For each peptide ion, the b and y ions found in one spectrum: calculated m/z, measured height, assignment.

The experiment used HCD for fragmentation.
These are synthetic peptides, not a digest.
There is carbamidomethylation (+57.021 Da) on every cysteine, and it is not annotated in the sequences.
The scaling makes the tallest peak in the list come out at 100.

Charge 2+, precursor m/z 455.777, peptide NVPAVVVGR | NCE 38
175.12 [9] (y1);
214.12 [6] (b2);
232.14 [5] (y2);
331.21 [12] (y3);
349.22 [8] (y7++);
430.28 [28] (y4);
529.35 [44] (y5);
600.38 [50] (y6);
697.44 [100] (y7)

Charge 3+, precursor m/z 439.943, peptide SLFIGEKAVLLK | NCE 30
147.11 [34] (y1);
201.12 [34] (b2);
260.20 [16] (y2);
336.24 [3] (y6++);
348.19 [5] (b3);
373.28 [8] (y3);
400.77 [1] (y7++);
429.28 [44] (y8++);
472.35 [5] (y4);
485.82 [48] (y9++);
543.39 [13] (y5);
559.35 [100] (y10++);
615.89 [7] (y11++);
671.48 [13] (y6);
800.52 [5] (y7);
846.47 [1] (b8);
857.55 [82] (y8);
970.63 [8] (y9)

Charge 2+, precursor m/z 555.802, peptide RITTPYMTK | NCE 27
147.11 [51] (y1);
248.16 [69] (y2);
270.19 [2] (b2);
285.17 [13] (b5++);
320.16 [3] (y5++);
366.71 [6] (b6++);
371.24 [4] (b3);
379.20 [21] (y3);
432.23 [6] (b7++);
472.29 [16] (b4);
482.75 [14] (b8++);
542.26 [2] (y4);
569.34 [2] (b5);
639.32 [13] (y5);
732.40 [78] (b6);
740.36 [2] (y6);
841.41 [3] (y7);
863.44 [100] (b7);
954.50 [4] (y8);
964.49 [50] (b8)

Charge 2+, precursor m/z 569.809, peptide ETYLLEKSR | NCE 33
175.12 [10] (y1);
231.10 [12] (b2);
262.15 [10] (y2);
316.69 [6] (y5++);
373.23 [16] (y6++);
390.25 [28] (y3);
394.16 [12] (b3);
454.76 [18] (y7++);
505.29 [11] (y8++);
507.24 [3] (b4);
519.29 [58] (y4);
632.37 [100] (y5);
745.46 [54] (y6);
908.52 [33] (y7);
1009.57 [3] (y8)

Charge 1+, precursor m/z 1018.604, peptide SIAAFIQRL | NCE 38
132.10 [2] (y1);
201.12 [36] (b2);
272.16 [100] (b3);
288.20 [9] (y2);
343.20 [84] (b4);
416.26 [13] (y3);
490.27 [26] (b5);
529.35 [6] (y4);
603.35 [5] (b6);
676.41 [4] (y5);
747.45 [4] (y6);
818.49 [2] (y7);
887.51 [8] (b8)

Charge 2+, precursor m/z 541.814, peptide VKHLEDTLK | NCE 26
147.11 [11] (y1);
228.17 [33] (b2);
260.20 [3] (y2);
361.24 [13] (y3);
365.23 [8] (b3);
428.23 [100] (y7++);
468.76 [2] (b8++);
476.27 [5] (y4);
478.31 [5] (b4);
492.28 [28] (y8++);
605.31 [12] (y5);
607.36 [3] (b5);
718.40 [29] (y6);
722.38 [9] (b6);
823.43 [2] (b7);
855.46 [85] (y7);
936.51 [8] (b8)